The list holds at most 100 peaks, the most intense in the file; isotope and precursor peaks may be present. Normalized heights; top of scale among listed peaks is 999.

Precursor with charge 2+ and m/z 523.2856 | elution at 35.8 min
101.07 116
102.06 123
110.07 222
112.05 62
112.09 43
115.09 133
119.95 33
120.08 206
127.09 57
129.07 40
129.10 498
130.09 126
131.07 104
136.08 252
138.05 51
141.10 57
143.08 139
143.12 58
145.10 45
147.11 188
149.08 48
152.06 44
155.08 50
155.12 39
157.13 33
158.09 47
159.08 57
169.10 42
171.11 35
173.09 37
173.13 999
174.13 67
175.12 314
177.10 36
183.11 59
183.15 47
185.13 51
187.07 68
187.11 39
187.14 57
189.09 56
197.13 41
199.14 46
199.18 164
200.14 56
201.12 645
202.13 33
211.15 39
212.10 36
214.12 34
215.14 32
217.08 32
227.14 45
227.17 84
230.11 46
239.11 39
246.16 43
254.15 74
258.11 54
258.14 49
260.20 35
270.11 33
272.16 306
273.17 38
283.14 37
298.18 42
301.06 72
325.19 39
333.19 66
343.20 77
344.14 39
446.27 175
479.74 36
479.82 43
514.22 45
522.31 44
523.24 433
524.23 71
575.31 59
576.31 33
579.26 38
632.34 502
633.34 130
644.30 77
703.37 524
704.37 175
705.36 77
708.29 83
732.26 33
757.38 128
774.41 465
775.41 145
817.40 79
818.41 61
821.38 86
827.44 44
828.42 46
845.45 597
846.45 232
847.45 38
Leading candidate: SLAAAGELSAR (very high, 99%)
Calculated monoisotopic mass: 1044.5564 Da
Precursor mass error: +0.3 ppm
Matched intensity: 60%
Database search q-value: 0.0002
Protein match: Homeobox protein Nkx-2.5 (NKX2-5, P52952)
Residues: 26-36
Observed mass: 1044.557 Da
Order not shown by the fragments: S1-L2
Peak annotations:
101.07 → int AG-CO
102.06 → Imm-E
112.09 → Imm-R-NH3
115.09 → int AA-CO
129.07 → int AG
143.08 → int AA
157.13 → int LA-CO
158.09 → y1-NH3
159.08 → int SA
173.13 → a2
174.13 → a2 13C
175.12 → y1
183.11 → b2-H2O
185.13 → int LA
187.07 → int GE
201.12 → b2
202.13 → b2 13C
214.12 → int AAA
246.16 → y2
254.15 → b3-H2O
258.11 → int AGE
272.16 → b3
273.17 → b3 13C
325.19 → b4-H2O
333.19 → y3
343.20 → b4
446.27 → y4
575.31 → y5
576.31 → y5 13C
632.34 → y6
633.34 → y6 13C
703.37 → y7
704.37 → y7 13C
757.38 → y8-NH3
774.41 → y8
775.41 → y8 13C
827.44 → y9-H2O
828.42 → y9-NH3
845.45 → y9
846.45 → y9 13C
847.45 → y9 13C2

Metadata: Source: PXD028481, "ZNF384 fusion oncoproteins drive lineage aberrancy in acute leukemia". Sample species: Homo sapiens. Enzyme used for proteolysis: trypsin. Fragment spectra were generated by HCD and measured on Q Exactive.